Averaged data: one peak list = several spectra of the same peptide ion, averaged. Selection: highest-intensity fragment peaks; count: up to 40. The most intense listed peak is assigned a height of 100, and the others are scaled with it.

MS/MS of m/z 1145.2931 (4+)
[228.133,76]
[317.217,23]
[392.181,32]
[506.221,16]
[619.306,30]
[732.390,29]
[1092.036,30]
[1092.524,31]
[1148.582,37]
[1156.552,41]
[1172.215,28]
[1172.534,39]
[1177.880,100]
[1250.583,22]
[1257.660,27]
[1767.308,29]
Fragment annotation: 228.133 (b2); 317.217 (y3); 392.181 (YDL internal); 506.221 (b4); 619.306 (b5); 732.390 (b6); 1092.036 (y20 2+); 1092.524 (y20 2+ iso1); 1148.582 (y21 2+); 1177.880 (y32 3+); 1257.660 (y13)
ID: VQYDLIVTN[Deamidated]PPYVDAEDM[Oxidation]SDLPNEYRHEPELGLASGTDGLK [low, 50%] or VQYDLIVTNPPYVDAEDM[Oxidation]SDLPN[Deamidated]EYRHEPELGLASGTDGLK [very low, 10%] or other [low, 40%]

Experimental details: In terms of species, the sample is from Escherichia coli. Fragmentation | HCD.